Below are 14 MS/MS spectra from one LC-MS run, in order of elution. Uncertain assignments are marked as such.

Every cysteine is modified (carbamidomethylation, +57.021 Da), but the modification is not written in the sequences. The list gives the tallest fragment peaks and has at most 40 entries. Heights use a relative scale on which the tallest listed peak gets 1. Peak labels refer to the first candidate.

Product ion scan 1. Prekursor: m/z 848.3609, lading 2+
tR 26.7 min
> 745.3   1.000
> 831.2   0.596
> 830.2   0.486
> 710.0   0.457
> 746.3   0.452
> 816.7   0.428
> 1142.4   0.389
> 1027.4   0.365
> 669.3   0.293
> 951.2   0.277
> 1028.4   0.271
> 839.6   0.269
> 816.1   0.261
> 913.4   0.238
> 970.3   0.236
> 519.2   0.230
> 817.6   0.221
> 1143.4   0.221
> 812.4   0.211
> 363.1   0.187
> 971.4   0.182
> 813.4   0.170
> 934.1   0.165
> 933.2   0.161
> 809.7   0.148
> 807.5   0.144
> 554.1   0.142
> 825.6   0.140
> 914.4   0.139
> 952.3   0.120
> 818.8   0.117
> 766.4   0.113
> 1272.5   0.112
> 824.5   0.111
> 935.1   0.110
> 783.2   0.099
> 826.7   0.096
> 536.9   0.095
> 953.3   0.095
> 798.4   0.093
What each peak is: 363.1: y3 +TDK; 519.2: y5 +GV; 745.3: y7 +PE; 913.4: y9 +PA; 970.3: y10 +G; 1027.4: y11 +G; 1142.4: y12 +N(deam); 710.0: y14++ +M(ox)E; 554.1: b4; 669.3: b5 +N(deam); 783.2: b7 +GG; 951.2: b9 +PA; 933.2: b9-H2O; 934.1: b9-NH3; 746.3: y7 isotope; 914.4: y9 isotope; 935.1: b9-NH3 isotope; 952.3: b9 isotope; 971.4: y10 isotope; 1028.4: y11 isotope; 1143.4: y12 isotope
Peptide: YNM(ox)EN(deam)GGPAPEGVTDK 99%
Backbone bonds with an ion: 8 of 15

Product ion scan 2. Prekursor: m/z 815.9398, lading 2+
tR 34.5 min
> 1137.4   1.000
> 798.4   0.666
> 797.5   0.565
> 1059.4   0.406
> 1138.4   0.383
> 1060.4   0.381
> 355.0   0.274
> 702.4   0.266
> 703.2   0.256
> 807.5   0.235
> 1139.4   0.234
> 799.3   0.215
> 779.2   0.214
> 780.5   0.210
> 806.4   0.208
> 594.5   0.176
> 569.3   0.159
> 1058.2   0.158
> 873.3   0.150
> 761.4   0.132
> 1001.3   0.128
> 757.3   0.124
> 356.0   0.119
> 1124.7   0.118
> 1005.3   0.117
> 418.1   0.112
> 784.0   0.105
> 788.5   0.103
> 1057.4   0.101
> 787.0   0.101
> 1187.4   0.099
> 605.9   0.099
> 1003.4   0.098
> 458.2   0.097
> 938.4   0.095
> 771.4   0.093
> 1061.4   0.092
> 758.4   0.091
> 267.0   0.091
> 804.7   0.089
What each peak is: 418.1: y4; 873.3: y8; 1059.4: y10 +GE; 1187.4: y11 +K; 594.5: y11++; 702.4: y13++ +SE; 757.3: b7; 806.4: precursor-H2O++
Peptide: LLSEKGELNEVAAEK selected as M+1 85%; another sequence or form 15%
Backbone bonds with an ion: 5 of 14

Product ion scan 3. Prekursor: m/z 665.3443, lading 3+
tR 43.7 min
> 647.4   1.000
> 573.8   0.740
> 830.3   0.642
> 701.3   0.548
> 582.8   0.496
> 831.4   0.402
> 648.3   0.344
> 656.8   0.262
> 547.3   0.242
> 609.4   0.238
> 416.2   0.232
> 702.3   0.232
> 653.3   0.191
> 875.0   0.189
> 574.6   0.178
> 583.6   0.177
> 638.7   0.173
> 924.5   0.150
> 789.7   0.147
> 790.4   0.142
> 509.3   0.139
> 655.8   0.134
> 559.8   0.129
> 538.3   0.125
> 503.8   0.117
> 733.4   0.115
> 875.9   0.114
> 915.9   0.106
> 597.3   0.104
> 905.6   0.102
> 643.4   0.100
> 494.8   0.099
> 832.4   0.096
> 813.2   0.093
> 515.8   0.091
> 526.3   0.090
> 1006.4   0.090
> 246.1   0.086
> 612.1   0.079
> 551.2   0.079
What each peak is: 246.1: y2 +VK; 416.2: y4 +GL; 701.3: y7 +N(deam)GI; 830.3: y8 +E; 813.2: y16++; 905.6: y18++ +NA; 1006.4: b10; 503.8: b10++; 547.3: b11++ +S; 582.8: b12++ +A; 647.4: b13++ +E; 733.4: b15++ +N(deam)G; 789.7: b16++ +I; 875.0: b18++ +GL; 924.5: b19++ +V; 551.2: y11-NH3++; 538.3: b11-H2O++; 573.8: b12-H2O++; 494.8: y10++ or b10-H2O++; 702.3: y7 isotope; 831.4: y8 isotope
Peptide: AINAAHVEAESAEN(deam)GIGLVK 95%
Backbone bonds with an ion: 10 of 19

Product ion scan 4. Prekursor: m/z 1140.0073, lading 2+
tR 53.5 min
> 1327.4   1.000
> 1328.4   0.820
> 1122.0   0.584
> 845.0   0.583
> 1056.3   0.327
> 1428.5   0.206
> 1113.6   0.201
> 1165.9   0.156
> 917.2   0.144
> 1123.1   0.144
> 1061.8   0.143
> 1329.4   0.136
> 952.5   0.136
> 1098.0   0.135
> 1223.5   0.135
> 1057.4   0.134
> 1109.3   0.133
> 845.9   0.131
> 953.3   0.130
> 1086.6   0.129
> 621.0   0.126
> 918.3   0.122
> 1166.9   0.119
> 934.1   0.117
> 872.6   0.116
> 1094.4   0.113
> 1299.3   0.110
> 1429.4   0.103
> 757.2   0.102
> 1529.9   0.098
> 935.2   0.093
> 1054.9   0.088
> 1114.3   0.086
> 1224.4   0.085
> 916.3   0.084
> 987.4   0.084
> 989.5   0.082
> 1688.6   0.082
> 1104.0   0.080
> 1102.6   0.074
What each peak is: 757.2: y7; 872.6: y8 +D; 1056.3: y10 +PS; 1327.4: y13 +PSS; 1428.5: y14 +T; 1529.9: y15 +T; 987.4: y19++; 952.5: b9; 1223.5: b12 +PSS; 1057.4: y10 isotope; 1224.4: b12 isotope; 1328.4: y13 isotope; 1429.4: y14 isotope
Peptide: SAFNN(deam)NTTTPSSPSDSAFFGTK 30%; SAFNNN(deam)TTTPSSPSDSAFFGTK 30%; SAFN(deam)NNTTTPSSPSDSAFFGTK 25%

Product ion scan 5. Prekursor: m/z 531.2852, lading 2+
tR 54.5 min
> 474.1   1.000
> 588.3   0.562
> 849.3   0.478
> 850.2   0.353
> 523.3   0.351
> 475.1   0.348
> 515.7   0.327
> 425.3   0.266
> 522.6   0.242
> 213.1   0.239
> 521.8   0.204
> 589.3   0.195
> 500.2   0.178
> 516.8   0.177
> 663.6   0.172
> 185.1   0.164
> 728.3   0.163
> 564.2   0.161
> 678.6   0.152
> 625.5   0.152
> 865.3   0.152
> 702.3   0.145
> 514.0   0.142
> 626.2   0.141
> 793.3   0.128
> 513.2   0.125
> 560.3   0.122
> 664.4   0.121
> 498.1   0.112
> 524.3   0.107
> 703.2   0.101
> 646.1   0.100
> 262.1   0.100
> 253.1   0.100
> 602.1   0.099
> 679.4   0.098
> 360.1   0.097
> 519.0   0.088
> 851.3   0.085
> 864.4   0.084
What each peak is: 262.1: y2 +SR; 474.1: y4 +PN(deam); 702.3: y6 +DI; 849.3: y7 +F; 425.3: y7++; 213.1: b2 +VL; 360.1: b3 +F; 588.3: b5 +DI; 185.1: a2; 560.3: a5; 589.3: b5 isotope
Peptide: VLFDIPN(deam)SR 95%
Backbone bonds with an ion: 4 of 8

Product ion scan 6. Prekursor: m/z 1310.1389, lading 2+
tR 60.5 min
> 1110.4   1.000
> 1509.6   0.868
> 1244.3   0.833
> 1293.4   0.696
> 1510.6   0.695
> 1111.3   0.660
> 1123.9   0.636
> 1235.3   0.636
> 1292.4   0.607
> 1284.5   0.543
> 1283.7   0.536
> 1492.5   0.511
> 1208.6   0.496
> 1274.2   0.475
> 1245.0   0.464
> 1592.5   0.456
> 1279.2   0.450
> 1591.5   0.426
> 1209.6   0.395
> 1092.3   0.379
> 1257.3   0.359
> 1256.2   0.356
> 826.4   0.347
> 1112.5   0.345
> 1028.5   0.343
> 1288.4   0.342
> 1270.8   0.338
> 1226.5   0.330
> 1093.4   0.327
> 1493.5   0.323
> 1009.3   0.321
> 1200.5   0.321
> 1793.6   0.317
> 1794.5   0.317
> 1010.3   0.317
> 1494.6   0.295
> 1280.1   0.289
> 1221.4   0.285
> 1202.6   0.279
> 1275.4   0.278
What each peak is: 826.4: y9; 1028.5: y11 +TT; 1509.6: y16; 1009.3: b9; 1110.4: b10 +T; 1492.5: b14; 1591.5: b15 +V; 1793.6: b17 +TT; 1092.3: b10-H2O; 1093.4: b10-H2O isotope; 1111.3: b10 isotope; 1493.5: b14 isotope; 1510.6: y16 isotope; 1592.5: b15 isotope; 1794.5: b17 isotope
Peptide: TPGHPENFETPGVEVTTGPLGQGIAN 90%
Backbone bonds with an ion: 5 of 25; Specificity: one end was not made by the enzyme

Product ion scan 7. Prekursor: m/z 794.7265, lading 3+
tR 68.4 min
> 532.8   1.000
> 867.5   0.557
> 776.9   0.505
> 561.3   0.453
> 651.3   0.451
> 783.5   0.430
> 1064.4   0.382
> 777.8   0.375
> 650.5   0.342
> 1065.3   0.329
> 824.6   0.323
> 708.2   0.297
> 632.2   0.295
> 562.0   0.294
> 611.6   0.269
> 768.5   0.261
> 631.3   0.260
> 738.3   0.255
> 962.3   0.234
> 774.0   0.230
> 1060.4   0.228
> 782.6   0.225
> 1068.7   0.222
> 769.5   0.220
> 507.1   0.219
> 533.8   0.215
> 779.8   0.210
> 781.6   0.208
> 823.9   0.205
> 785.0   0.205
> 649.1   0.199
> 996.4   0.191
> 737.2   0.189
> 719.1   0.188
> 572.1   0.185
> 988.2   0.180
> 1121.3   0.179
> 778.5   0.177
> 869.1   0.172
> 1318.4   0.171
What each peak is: 1064.4: y10; 532.8: y10++; 1121.3: y11 +G; 561.3: y11++; 611.6: y12++ +T; 823.9: y16++; 867.5: y17++ +S; 649.1: b6; 631.3: b12++; 1318.4: b13 +G; 632.2: b6-NH3; 708.2: y6 or b14++; 719.1: b7-NH3 or y14++
Peptide: ANGMFQSPLTLTGPN(deam)GSPYTVTK 80%; another sequence or form 20%

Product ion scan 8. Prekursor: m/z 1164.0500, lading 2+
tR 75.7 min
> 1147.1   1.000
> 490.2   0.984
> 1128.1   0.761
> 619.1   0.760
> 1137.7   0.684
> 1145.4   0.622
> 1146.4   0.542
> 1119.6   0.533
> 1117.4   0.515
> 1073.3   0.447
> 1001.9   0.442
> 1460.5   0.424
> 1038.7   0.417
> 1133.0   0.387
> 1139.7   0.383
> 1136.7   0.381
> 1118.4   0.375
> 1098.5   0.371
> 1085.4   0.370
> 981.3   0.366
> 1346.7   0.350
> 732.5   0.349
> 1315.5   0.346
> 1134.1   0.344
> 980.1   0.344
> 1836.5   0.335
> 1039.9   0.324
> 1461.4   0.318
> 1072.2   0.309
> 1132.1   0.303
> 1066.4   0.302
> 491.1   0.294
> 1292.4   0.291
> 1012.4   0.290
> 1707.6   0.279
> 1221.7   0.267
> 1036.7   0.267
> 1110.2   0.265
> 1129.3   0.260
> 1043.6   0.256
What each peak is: 490.2: y4; 619.1: y5 +E; 732.5: y6 +I; 1346.7: b12; 1707.6: b15 +TFI; 491.1: y4 isotope
Peptide: TCILVSEEDVEATFIEPSMR selected as M+1 60%; another sequence or form 40%

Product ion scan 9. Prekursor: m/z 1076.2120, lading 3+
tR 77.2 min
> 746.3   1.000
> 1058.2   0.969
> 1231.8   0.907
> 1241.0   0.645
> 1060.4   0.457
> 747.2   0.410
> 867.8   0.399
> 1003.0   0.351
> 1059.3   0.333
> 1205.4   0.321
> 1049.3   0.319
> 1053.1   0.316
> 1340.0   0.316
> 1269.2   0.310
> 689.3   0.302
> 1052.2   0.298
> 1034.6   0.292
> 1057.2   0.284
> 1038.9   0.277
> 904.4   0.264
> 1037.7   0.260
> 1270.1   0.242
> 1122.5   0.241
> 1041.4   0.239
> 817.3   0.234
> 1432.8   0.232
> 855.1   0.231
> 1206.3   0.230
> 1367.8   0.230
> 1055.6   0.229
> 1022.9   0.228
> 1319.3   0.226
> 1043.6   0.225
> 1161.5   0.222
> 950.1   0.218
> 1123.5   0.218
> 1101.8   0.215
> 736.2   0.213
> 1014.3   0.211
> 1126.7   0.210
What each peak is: 689.3: y6; 746.3: y7 +G; 817.3: y8 +A; 904.4: y9 +S; 1122.5: y11 +FA; 1003.0: b18++; 1161.5: b21++ +VFA; 1205.4: b22++ +S; 1241.0: b23++ +A; 1269.2: b24++ +G; 1057.2: y20-H2O++; 1043.6: b19-H2O++; 1231.8: b23-H2O++; 747.2: y7 isotope
Peptide: SVYVGNIHPQVTEPLIQEVFASAGPVEGCK selected as M+1 45%; SVYVGN(deam)IHPQVTEPLIQEVFASAGPVEGCK 5%; another sequence or form 50%

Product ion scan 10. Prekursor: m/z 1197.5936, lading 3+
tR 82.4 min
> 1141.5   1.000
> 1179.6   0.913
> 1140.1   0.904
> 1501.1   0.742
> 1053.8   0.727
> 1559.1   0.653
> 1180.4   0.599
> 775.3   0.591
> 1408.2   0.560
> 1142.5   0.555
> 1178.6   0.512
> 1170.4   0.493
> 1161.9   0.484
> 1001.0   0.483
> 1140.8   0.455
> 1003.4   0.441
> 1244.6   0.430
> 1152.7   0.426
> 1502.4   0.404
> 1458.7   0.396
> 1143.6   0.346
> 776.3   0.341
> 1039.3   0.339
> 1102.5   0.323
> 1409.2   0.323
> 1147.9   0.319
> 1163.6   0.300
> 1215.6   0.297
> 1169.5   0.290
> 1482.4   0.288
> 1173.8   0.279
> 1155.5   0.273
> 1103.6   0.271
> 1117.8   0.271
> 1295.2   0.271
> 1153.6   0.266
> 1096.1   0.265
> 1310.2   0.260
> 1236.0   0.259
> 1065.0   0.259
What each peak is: 775.3: y7; 1003.4: y9 +LD; 1102.5: y10 +V; 1215.6: y11 +I; 1458.7: y25++; 1244.6: b22++; 1408.2: b25++ +VLD; 1236.0: b22-NH3++ or b22-H2O++; 776.3: y7 isotope; 1103.6: y10 isotope
Peptide: FGEIGAVMVENEHHQEMHLADIVLDFPLGSVR selected as M+1 60%; another sequence or form 40%

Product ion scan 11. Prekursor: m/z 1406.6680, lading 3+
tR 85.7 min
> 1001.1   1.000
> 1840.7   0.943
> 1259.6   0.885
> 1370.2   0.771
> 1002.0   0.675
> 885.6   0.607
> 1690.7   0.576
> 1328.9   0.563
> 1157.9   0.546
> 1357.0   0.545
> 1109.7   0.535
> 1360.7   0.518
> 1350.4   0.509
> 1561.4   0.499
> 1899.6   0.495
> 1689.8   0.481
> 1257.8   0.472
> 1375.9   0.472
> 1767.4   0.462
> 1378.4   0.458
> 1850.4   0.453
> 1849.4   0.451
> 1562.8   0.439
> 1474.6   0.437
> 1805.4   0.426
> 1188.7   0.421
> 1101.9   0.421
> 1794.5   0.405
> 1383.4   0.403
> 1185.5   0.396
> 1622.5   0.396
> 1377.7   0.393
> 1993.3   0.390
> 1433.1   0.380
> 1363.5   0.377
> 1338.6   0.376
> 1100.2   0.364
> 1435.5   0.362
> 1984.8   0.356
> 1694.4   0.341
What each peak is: 1185.5: y10; 1561.4: y13 +SEC; 1689.8: y14 +Q; 1001.1: y17++ +PTL; 1101.9: y19++ +SN(deam); 1259.6: y22++ +MAL; 1694.4: y29++; 1377.7: b12; 1109.7: b20++; 1157.9: b21++ +P; 1849.4: b33++; 1993.3: b35++ +TW; 1474.6: y12 or b13; 1690.7: y14 isotope
Peptide: EVIEAMASFNERPLIMALSN(deam)PTLQSECTAEEAYTWSK 40%; EVIEAMASFNERPLIMALSNPTLQSECTAEEAYTWSK selected as M+1 20%; EVIEAMASFN(deam)ERPLIMALSNPTLQSECTAEEAYTWSK 15%; EVIEAMASFNERPLIMALSNPTLQ(deam)SECTAEEAYTWSK 5%; another sequence or form 20%

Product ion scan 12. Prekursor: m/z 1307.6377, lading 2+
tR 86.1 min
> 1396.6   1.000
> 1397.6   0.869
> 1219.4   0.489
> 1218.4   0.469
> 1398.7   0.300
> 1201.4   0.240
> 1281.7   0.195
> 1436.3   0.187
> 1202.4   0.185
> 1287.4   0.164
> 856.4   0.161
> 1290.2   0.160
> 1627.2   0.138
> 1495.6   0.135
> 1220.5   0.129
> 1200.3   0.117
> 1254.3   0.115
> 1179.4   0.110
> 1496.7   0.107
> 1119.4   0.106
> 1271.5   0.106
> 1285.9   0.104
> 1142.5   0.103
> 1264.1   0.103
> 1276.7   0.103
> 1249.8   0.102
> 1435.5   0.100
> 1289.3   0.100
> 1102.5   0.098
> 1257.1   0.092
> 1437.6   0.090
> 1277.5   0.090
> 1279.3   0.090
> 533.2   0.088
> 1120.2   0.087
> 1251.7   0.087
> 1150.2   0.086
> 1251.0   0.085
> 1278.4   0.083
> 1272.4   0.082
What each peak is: 533.2: y5; 856.4: y8 +PLL; 1396.6: y13; 1495.6: y14 +V; 1150.2: y21++; 1119.4: b10; 1218.4: b11 +V; 1102.5: b10-NH3; 1201.4: b11-NH3; 1202.4: b11-NH3 isotope; 1397.6: y13 isotope; 1496.7: y14 isotope
Peptide: DAEWINDFGAVPESVQPLLSPN(deam)SK 80%; another sequence or form 20%

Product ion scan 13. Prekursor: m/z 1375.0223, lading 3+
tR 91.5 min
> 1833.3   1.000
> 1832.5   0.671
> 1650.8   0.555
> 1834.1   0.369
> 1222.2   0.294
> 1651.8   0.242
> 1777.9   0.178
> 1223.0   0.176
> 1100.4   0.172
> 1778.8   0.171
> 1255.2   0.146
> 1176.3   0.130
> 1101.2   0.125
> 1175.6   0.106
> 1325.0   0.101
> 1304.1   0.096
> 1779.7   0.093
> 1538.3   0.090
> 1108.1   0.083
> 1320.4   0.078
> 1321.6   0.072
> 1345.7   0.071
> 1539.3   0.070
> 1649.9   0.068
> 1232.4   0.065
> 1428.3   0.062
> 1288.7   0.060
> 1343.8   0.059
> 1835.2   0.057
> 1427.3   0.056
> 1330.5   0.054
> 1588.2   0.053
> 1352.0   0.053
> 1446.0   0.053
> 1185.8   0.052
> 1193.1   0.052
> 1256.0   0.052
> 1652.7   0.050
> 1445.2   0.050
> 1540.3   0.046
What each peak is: 1175.6: y23++; 1232.4: y24++ +I; 1288.7: y25++ +L; 1445.2: y28++ +AEL; 1538.3: y30++ +SV; 1832.5: y35++; 1222.2: y35+++; 1255.2: y36+++ +V; 1304.1: y37+++ +F
Peptide: VIFVPDYNVSVAELLIPASELSQHISTAGM(ox)EASGTSNMK selected as M+1 35%; VIFVPDYNVSVAELLIPASELSQHISTAGMEASGTSNM(ox)K selected as M+1 25%; another sequence or form 40%

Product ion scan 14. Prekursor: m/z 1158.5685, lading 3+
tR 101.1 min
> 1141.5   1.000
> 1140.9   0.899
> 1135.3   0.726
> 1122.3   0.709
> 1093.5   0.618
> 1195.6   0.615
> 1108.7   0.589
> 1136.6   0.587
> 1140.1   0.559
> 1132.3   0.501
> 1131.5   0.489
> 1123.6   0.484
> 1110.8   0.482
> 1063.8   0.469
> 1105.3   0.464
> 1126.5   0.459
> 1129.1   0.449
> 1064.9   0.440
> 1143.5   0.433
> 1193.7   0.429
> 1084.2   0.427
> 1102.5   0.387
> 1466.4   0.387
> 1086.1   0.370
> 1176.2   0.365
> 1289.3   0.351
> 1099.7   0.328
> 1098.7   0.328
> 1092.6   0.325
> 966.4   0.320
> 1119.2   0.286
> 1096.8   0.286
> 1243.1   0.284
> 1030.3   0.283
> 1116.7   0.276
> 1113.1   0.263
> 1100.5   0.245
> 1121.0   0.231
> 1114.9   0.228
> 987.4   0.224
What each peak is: 1099.7: y10; 966.4: y17++; 1092.6: y20++ +GPV; 1030.3: b19++; 1100.5: y10 isotope
Peptide: LDLNDAAFDLSNGPVLDECGQELGETLLNLAR selected as M+1 20%; LDLNDAAFDLSN(deam)GPVLDECGQELGETLLNLAR 10%; another sequence or form 70%

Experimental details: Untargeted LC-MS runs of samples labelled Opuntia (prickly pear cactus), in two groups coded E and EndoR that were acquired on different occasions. Peptides were produced with trypsin as the protease. Precursors were fragmented using CID. Low-resolution MS/MS; allow 0.5 m/z on fragment masses.